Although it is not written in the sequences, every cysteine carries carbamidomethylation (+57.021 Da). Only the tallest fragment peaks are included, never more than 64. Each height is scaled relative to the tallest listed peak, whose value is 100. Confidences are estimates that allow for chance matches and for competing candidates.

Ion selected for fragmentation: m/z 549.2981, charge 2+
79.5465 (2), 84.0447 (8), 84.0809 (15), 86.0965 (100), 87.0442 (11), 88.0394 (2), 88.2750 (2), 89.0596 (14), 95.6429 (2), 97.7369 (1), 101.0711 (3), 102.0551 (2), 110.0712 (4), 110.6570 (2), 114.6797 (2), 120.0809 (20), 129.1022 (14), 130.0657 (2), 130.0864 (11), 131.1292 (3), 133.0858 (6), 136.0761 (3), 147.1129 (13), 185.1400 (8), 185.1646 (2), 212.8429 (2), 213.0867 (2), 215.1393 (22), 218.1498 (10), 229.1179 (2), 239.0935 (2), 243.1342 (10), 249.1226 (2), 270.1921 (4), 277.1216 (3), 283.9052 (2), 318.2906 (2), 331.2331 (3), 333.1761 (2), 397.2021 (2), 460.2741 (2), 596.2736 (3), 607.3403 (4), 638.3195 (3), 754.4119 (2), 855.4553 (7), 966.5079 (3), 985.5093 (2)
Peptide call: IETFFEALK
Probability correct: 0.99
Alternatives: -
Formula: C53H80N10O15
Theoretical neutral mass: 1096.5805 Da
Explained intensity: 71%
Bonds covered: 6 of 8
Fragment matches:
79.5465 2 ?
84.0447 8 Imm-E-H2O
84.0809 15 Imm-K-NH3
86.0965 100 Imm-L/I
87.0442 11 ?
88.0394 2 ?
88.2750 2 ?
89.0596 14 ?
95.6429 2 ?
97.7369 1 ?
101.0711 3 ?
102.0551 2 Imm-E
110.0712 4 ?
110.6570 2 ?
114.6797 2 ?
120.0809 20 Imm-F
129.1022 14 y1-H2O
130.0657 2 ?
130.0864 11 y1-NH3
131.1292 3 ?
133.0858 6 ?
136.0761 3 ?
147.1129 13 y1
185.1400 8 ?
185.1646 2 ?
212.8429 2 ?
213.0867 2 ?
215.1393 22 a2
218.1498 10 ?
229.1179 2 ?
239.0935 2 ?
243.1342 10 b2
249.1226 2 int. TF
270.1921 4 ?
277.1216 3 int. FE
283.9052 2 ?
318.2906 2 ?
331.2331 3 y3
333.1761 2 ?
397.2021 2 ?
460.2741 2 y4
596.2736 3 ?
607.3403 4 y5
638.3195 3 b5
754.4119 2 y6
855.4553 7 y7
966.5079 3 y8-H2O
985.5093 2 ?

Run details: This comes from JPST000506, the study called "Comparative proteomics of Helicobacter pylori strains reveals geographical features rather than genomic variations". Sample details: organism: Helicobacter pylori. Peptides were generated by digestion with trypsin.